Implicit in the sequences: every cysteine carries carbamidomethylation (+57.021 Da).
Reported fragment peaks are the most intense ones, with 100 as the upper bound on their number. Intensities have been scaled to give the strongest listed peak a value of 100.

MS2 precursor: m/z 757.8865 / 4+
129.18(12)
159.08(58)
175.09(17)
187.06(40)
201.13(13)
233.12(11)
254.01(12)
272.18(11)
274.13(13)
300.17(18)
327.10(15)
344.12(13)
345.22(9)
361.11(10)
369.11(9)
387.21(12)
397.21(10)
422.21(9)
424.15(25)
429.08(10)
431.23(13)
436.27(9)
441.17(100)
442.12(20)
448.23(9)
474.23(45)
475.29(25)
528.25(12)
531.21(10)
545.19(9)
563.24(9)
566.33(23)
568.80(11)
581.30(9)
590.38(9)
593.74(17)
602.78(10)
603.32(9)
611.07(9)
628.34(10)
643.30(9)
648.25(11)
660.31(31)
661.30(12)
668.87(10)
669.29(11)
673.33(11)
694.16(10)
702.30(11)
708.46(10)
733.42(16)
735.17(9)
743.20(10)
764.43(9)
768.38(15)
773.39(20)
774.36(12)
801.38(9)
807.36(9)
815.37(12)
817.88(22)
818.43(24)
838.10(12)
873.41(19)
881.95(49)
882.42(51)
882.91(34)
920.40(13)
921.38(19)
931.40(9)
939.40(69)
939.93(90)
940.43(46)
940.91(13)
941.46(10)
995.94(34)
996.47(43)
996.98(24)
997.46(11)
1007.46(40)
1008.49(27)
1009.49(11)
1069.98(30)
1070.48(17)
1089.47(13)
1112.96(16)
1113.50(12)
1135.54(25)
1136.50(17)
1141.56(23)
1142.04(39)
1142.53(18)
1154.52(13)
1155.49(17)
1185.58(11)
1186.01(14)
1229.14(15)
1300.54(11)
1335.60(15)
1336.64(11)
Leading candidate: SVISADSSGSFIDGAGLESLKSFIADGNKR (confident)
Modifications: none; Chemical formula: C130H210N36O47; Theoretical neutral mass: 3027.5149 Da; Bonds covered: 17 of 29; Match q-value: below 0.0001; Observed mass: 3027.517 Da
Explained peaks: [(939.93, "y18^2"), (159.08, "a2"), (882.42, "y17^2"), (474.23, "y4"), (996.47, "y19^2"), (1007.46, "y9"), (187.06, "b2"), (1142.04, "y22^2"), (660.31, "y6 or b7"), (1069.98, "y20^2"), (1008.49, "y9+i"), (1135.54, "y10"), (818.43, "y15^2"), (773.39, "y7"), (300.17, "b3"), (1136.50, "y10+i"), (175.09, "y1"), (1112.96, "y21^2"), (1335.60, "y12"), (920.40, "y8"), (387.21, "b4"), (774.36, "y7+i"), (1336.64, "y12+i"), (272.18, "a3"), (1185.58, "y23^2 or b24^2"), (643.30, "y6-17 or b7-17")]

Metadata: The biological material was derived from Trichodesmium erythraeum IMS101. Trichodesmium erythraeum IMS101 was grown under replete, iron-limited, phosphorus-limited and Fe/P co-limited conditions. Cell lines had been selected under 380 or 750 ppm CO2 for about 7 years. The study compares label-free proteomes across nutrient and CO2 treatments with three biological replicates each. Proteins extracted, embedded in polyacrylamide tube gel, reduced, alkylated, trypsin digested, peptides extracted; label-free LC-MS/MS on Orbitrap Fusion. Experimental condition: strain: IMS101. Digestion of the proteins employed trypsin. Tandem mass spectra were obtained on Orbitrap Fusion. Fragment tolerance: 0.5 m/z.